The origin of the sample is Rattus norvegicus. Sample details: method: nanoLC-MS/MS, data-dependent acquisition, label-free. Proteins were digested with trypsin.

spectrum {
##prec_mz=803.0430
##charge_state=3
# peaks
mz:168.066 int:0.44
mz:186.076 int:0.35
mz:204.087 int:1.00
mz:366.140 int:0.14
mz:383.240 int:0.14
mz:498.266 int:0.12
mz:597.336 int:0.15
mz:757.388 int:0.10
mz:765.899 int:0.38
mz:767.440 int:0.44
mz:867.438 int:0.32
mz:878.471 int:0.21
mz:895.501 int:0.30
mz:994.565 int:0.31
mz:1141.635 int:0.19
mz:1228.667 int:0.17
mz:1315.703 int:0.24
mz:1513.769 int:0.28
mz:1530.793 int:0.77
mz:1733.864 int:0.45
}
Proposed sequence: TNSSFVQGLVDHVK plus an N-glycan near 876 Da; its composition is open 0.90
Neutral mass: 2406.107 Da
Assigned peaks: 383.240 y3+ | 498.266 y4+ | 597.336 y5+ | 767.440 y7+ | 895.501 y8+ | 994.565 y9+ | 1141.635 y10+ | 1228.667 y11+ | 1315.703 y12+ | 878.471 y8-NH3+ | 168.066 HexNAc-2H2O oxonium | 186.076 HexNAc-H2O oxonium | 204.087 HexNAc oxonium | 366.140 HexHexNAc oxonium | 765.899 Y0++ | 867.438 Y1++ | 1530.793 Y0+ | 1733.864 Y1+